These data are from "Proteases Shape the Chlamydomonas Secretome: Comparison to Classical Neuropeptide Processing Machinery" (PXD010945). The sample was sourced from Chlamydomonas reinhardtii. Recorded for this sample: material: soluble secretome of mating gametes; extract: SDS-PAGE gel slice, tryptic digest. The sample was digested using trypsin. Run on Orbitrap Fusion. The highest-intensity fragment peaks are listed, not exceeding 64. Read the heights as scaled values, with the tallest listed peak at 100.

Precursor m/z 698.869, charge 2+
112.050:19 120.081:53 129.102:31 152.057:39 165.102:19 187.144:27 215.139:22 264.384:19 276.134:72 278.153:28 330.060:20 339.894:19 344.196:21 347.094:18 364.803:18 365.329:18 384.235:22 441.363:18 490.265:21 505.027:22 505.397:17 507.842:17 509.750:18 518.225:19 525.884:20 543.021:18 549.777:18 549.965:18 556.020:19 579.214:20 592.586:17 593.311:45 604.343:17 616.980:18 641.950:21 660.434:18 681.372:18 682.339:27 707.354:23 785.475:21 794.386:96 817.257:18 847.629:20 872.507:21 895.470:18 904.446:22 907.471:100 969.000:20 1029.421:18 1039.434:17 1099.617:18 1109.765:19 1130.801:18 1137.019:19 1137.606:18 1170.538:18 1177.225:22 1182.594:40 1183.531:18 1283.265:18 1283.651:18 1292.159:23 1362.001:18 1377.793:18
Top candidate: LTFQLSNPAFMK
Probability: 0.99
Modified residues: none; Formula: C65H101N15O17S; Species: Chlamydomonas reinhardtii; Neutral mass: 1395.723 Da; Stretches of unproven order: F3-Q4, P8-F10, M11-K12
Identified fragments: 278.153 -> y2 +MK; 593.311 -> y5 +PAF; 707.354 -> y6 +N; 794.386 -> y7 +S; 907.471 -> y8 +L; 1182.594 -> y10 +FQ; 1283.651 -> y11 +T; 215.139 -> b2 +LT; 490.265 -> b4 +FQ; 129.102 -> y1-H2O; 509.750 -> y9-NH3^2; 344.196 -> b3-H2O; 187.144 -> a2; 120.081 -> immonium F